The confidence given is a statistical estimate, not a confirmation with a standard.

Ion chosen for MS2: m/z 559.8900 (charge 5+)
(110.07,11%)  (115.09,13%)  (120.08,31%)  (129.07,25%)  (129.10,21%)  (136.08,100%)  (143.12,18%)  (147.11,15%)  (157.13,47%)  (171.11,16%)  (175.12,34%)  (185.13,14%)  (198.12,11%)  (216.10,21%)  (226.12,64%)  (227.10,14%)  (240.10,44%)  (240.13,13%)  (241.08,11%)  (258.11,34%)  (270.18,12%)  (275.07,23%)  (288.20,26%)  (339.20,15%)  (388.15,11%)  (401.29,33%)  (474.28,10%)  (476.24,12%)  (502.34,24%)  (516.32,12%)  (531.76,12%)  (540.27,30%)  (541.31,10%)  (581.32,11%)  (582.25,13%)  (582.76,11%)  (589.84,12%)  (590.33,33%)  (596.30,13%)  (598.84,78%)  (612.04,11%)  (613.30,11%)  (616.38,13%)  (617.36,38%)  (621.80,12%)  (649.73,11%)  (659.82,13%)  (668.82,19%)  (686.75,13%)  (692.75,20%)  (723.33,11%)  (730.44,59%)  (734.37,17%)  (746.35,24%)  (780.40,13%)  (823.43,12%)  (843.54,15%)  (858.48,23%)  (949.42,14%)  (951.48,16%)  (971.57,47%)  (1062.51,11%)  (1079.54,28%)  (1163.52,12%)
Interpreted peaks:
136.08 imm Y
175.12 y1+
198.12 int(QP-CO)
216.10 int(NT)
226.12 int(QP)
227.10 int(PE)
240.10 b2-H2O+
241.08 b2-NH3+
258.11 b2+
288.20 y2+
339.20 int(PQL)
401.29 y3+
502.34 y4+
531.76 b9-H2O++
541.31 y9-H2O++
589.84 y10-H2O++
590.33 y10-NH3++
598.84 y10++
616.38 y5+
723.33 b6-H2O+
858.48 y7+
949.42 b8-H2O+
971.57 y8+
1062.51 b9-H2O+
Best hit: EQPEKEPELQQ(deam)YVPQLQNNTILR [unlikely, 30%] or EQPEKEPELQ(deam)QYVPQLQNNTILR [unlikely, 30%] or EQPEKEPELQQYVPQLQNNTILR via the M+1 peak [unlikely, 25%]
Taxon: Homo sapiens; Neutral mass: 2794.414 Da

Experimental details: Species: Homo sapiens. Peptides were generated by digestion with trypsin. Fragmented using HCD.